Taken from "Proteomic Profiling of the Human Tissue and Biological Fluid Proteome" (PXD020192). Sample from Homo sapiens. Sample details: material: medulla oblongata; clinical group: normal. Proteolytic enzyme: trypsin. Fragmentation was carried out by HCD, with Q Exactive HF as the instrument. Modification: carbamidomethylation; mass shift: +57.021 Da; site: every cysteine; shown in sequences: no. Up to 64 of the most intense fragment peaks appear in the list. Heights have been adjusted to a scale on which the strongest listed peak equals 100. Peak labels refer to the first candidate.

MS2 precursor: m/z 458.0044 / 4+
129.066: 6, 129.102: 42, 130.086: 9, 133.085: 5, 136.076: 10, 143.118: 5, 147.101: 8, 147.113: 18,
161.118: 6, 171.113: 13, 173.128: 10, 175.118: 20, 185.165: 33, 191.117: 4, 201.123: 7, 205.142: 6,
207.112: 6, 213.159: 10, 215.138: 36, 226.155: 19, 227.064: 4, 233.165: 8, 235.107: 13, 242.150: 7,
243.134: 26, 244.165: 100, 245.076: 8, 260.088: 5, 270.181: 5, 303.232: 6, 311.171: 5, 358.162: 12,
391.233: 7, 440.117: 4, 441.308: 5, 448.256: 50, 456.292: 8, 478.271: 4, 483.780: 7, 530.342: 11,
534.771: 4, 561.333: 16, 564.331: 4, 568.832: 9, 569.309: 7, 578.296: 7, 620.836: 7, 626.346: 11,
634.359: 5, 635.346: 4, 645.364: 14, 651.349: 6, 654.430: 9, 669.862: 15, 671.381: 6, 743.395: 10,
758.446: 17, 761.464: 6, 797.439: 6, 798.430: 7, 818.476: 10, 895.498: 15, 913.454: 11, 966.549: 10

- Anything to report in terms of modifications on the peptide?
  Negative.

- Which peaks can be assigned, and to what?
  244.17 = y2 | 448.26 = y4 | 129.10 = y1-H2O | 215.14 = a2 | 243.13 = b2 | 226.16 = y2-H2O | 147.11 = y1 | 561.33 = y5 | 358.16 = b3 | 818.48 = y8 | 130.09 = y1-NH3 | 578.30 = b10(2+) | 391.23 = y3 | 761.46 = y7 | 534.77 = b9(2+) | 478.27 = y9(2+)

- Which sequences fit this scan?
  LEDFKLQHGSILGFPK, probability 0.99